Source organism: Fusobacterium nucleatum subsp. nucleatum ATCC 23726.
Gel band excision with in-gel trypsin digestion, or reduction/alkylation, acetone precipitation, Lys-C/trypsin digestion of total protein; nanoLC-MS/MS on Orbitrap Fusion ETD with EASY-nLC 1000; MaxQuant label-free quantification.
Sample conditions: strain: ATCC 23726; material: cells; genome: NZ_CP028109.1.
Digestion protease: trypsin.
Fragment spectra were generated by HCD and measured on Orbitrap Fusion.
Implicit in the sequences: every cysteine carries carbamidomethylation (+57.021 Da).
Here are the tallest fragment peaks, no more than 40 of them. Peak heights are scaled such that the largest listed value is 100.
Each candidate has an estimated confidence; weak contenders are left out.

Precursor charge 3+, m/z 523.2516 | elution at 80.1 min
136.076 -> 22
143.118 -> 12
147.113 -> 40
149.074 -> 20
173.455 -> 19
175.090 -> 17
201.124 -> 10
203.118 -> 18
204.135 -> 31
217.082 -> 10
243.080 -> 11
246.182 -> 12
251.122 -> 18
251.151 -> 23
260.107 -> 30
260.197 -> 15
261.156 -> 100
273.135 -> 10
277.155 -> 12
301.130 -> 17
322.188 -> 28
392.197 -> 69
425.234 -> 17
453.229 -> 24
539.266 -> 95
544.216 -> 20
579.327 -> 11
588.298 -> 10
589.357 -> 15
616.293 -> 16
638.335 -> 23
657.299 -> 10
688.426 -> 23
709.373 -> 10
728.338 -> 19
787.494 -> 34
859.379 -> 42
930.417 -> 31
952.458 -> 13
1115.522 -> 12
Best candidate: MALHYGADAVFMGGK 99%
Mods: none
Theoretical neutral mass: 1566.7323 Da
Error: +0.4 ppm
Matched intensity: 67%
Bond coverage: 9 of 14
Protein's organism: Fusobacterium nucleatum
Order not shown by the fragments: M1-H4, G6-D8
Peak assignments:
136.076  immonium Y
147.113  y1
175.090  a2
204.135  y2
251.151  LH internal
261.156  y3
273.135  HY-CO internal
301.130  HY internal
322.188  ALH internal
392.197  y4
425.234  a4
453.229  b4
539.266  y5
588.298  a5
616.293  b5
638.335  y6
709.373  y7
859.379  b8
930.417  b9
952.458  y10
1115.522  y11